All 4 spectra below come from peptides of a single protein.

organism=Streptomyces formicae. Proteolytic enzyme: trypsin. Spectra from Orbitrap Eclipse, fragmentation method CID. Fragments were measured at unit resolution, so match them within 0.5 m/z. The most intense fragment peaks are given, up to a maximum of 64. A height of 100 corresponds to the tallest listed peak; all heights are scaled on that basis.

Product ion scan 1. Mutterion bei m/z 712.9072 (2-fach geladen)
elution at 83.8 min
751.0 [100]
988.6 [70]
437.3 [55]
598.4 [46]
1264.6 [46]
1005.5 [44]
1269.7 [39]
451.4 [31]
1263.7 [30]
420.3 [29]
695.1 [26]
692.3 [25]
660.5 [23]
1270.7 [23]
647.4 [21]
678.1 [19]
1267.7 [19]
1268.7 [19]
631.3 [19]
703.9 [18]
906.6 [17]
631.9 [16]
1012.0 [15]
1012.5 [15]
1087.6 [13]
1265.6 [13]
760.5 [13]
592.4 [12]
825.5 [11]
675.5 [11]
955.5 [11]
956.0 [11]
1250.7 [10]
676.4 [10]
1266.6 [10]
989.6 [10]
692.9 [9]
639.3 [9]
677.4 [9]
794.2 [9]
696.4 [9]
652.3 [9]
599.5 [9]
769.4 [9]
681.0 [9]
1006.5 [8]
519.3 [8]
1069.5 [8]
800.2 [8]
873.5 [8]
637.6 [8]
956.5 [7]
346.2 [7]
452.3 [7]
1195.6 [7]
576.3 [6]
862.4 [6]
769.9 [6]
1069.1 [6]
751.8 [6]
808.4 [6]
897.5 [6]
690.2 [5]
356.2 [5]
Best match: [TMTpro]-DVGALLDVYR
Chance of being right: 99%
Could also be: none in contention
Ions assigned: y3 +VYR at 437.3; y8 at 906.6; y9 +V at 1005.5; b1 +[TMTpro]-D at 420.3; b2 +V at 519.3; b3 +G at 576.3; b4 +A at 647.4; b5 +L at 760.5; b6 +L at 873.5; b7 +D at 988.6; b8 +V at 1087.6; b9 +Y at 1250.7; b8-H2O at 1069.5; precursor-H2O^2 at 703.9; b7 iso1 at 989.6; y9 iso1 at 1006.5

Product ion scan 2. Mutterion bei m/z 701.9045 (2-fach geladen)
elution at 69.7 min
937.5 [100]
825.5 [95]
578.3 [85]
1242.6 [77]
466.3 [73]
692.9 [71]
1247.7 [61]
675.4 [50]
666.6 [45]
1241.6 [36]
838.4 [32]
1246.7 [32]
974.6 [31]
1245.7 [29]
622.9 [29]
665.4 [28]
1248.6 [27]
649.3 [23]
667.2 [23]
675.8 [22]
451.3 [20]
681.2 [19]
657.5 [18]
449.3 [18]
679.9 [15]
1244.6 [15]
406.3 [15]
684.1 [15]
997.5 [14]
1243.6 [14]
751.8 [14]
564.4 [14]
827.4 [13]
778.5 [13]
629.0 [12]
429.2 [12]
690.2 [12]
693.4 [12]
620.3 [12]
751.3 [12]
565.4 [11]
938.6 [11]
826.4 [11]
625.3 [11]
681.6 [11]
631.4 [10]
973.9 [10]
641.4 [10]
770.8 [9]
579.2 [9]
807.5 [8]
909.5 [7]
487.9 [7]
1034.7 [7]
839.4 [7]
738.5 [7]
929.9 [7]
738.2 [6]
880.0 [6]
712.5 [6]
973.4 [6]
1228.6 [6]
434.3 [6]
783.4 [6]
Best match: [TMTpro]-TGDLFVPPPR
Chance of being right: 99%
Could also be: none in contention
Ions assigned: y4 at 466.3; y6 +FV at 712.5; y7 +L at 825.5; y9 +GD at 997.5; b1 +[TMTpro]-T at 406.3; b3 +GD at 578.3; b5 +LF at 838.4; b6 +V at 937.5; b7 +P at 1034.7; b9 +PP at 1228.6; y4-NH3 at 449.3; y7-H2O at 807.5; a6 at 909.5; precursor-H2O^2 at 692.9; b3 iso1 at 579.2; y7 iso1 at 826.4; b5 iso1 at 839.4; b6 iso1 at 938.6

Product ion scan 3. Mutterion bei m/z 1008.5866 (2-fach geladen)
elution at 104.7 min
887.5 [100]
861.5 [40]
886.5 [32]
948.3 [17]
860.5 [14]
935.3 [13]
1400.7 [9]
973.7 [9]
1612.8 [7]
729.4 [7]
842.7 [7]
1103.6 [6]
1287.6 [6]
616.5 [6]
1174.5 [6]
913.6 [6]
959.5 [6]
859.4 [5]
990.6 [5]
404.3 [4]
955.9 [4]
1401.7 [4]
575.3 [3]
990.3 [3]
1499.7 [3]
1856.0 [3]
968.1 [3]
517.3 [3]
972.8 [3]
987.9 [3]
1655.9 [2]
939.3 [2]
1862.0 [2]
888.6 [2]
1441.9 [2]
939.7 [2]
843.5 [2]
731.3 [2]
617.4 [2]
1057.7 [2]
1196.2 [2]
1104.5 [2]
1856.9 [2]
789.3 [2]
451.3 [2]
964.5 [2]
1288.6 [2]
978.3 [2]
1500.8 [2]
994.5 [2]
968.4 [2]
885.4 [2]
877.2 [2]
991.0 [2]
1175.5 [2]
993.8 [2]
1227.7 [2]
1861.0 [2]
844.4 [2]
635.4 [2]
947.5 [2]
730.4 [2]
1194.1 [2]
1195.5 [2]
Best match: [TMTpro]-VLVLLAGSGIVDVDADR
Chance of being right: 99%
Could also be: none in contention
Ions assigned: y5 at 575.3; y7 +VD at 789.3; y9 +GI at 959.5; y11 +GS at 1103.6; y12 +A at 1174.5; y13 +L at 1287.6; y14 +L at 1400.7; y15 +V at 1499.7; y16 +L at 1612.8; b1 +[TMTpro]-V at 404.3; b2 +L at 517.3; b3 +V at 616.5; b4 +L at 729.4; b5 +L at 842.7; b6 +A at 913.6; b8 +GS at 1057.7; b12 at 1441.9; b14 +VD at 1655.9; b3 iso1 at 617.4; b4 iso1 at 730.4; b5 iso1 at 843.5; y11 iso1 at 1104.5; y12 iso1 at 1175.5; y13 iso1 at 1288.6; y14 iso1 at 1401.7; y15 iso1 at 1500.8

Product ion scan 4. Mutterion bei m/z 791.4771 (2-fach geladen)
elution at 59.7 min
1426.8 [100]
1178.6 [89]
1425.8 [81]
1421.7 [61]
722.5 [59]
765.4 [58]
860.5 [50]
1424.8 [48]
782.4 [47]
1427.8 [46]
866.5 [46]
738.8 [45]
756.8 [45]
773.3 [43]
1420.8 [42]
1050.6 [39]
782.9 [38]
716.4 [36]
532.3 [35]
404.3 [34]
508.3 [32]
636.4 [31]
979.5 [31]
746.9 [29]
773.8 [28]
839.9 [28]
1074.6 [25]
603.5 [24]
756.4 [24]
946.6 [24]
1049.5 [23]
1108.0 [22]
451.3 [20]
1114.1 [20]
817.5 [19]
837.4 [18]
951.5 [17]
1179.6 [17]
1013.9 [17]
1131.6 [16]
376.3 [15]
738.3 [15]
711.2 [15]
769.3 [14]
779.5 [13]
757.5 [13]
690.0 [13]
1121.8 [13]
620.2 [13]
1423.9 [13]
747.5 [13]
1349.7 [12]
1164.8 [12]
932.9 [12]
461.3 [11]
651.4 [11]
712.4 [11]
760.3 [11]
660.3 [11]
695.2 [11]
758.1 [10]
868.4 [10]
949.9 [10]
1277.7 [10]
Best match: [TMTpro]-VGAALTEQGK[TMTpro]
Chance of being right: 99%
Could also be: none in contention
Ions assigned: y1 +K[TMTpro] at 451.3; y2 +G at 508.3; y3 +Q at 636.4; y4 +E at 765.4; y5 +T at 866.5; y6 +L at 979.5; y7 +A at 1050.6; y9 +GA at 1178.6; b1 +[TMTpro]-V at 404.3; b2 +G at 461.3; b3 +A at 532.3; b4 +A at 603.5; b5 +L at 716.4; b6 +T at 817.5; b7 +E at 946.6; b8 +Q at 1074.6; b9 +G at 1131.6; a1 at 376.3; precursor-H2O^2 at 782.4; y9 iso1 at 1179.6

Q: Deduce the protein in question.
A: O-methyltransferase (KY5_0301, A0A291Q0Q7).

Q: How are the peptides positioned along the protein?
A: DVGALLDVYR (8-17), VLVLLAGSGIVDVDADR (61-77), VGAALTEQGK (78-87), TGDLFVPPPR (225-234).

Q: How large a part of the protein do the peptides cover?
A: Residue count: 47 covered of 340 total (14%).